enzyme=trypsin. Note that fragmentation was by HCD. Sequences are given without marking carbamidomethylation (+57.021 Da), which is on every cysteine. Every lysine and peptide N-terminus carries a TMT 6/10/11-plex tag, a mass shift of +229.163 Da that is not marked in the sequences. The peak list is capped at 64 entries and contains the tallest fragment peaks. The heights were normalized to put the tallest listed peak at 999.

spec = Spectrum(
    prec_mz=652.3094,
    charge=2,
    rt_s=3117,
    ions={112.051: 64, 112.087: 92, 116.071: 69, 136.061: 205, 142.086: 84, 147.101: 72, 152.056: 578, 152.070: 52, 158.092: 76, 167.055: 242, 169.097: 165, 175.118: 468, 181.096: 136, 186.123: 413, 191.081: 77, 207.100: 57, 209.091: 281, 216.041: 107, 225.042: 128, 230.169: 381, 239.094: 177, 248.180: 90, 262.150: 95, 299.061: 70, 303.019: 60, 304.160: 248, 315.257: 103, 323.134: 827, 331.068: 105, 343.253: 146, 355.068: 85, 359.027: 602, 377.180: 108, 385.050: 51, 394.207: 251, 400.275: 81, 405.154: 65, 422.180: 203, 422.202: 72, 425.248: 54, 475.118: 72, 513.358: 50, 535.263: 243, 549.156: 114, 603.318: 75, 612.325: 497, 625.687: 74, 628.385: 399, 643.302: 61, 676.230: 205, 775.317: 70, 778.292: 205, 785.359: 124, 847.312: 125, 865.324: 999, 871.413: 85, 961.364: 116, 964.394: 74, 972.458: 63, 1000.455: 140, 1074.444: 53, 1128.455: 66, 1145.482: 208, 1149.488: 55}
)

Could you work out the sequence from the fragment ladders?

Precursor at m/z 652.3094 and 2+, hence neutral mass 1302.604 Da.

y series read C-terminus first; origin at water plus a proton (19.018):
y1 175.118: +156.100 = R
y2 304.160: +129.042 = E
y(n) 676.230: +372.070 = a gap, not read here
y(n) 961.364: +285.134 = possibly E + R, or V + W
From: last y ion; to: whole peptide (MH+); difference: 342.25 = L/I with the terminal +229.16

b-ion series, N-terminus onward, starting at 1.007 (a proton):
b1 343.253: +342.246 = L/I with the terminal +229.16
b2 400.275: +57.022 = G
b3 513.358: +113.083 = L/I
b4 628.385: +115.027 = D
b5 871.413: +243.028 = Y(+79.97)
b6 1000.455: +129.042 = E
Subtract the last b ion from the whole peptide (MH+, less water): 285.15 = possibly E + R, or V + W

The spectrum matches LGLDY(+79.97)EER, whose calculated mass is 1302.606 Da. The masses do not tell L from I, so that choice is not read from the ladders.

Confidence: very strong, 99%
Annotation: {"175.118": "y1", "304.160": "y2", "676.230": "y4", "961.364": "y7", "343.253": "b1", "400.275": "b2", "513.358": "b3", "628.385": "b4", "871.413": "b5", "1000.455": "b6", "158.092": "y1-NH3", "315.257": "a1", "972.458": "a6", "603.318": "prec-H3PO4²⁺", "643.302": "prec-H2O²⁺", "112.087": "R-NH3 immonium", "216.041": "Y(ph) immonium", "230.169": "cleaved tag"}